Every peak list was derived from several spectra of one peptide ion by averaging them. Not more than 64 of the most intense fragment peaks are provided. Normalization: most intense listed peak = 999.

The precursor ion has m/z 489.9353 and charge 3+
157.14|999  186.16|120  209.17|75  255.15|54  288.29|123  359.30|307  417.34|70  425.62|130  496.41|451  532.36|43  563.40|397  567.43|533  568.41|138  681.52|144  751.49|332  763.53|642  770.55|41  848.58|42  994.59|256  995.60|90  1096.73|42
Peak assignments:
y1-H2O+ or a2+ 157.14
y2+ 288.29
y3+ 359.30
y8-NH3++ 425.62
y4+ 496.41
y5+ 567.43
y5+ 13C 568.41
b8-H2O+ 770.55
y8-H2O+ 848.58
y9+ 994.59
y9+ 13C 995.60
Assignment: ALTSTQGELAHALR
Estimated probability: 90%
Explained intensity: 62%; Backbone bonds with an ion: 5 of 13; Order taken from the database: A1-T5, Q6-L9, L13-R14

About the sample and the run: organism=Zea mays. Precursors were fragmented using HCD. Fragment masses are of low resolution, good to about 0.5 m/z.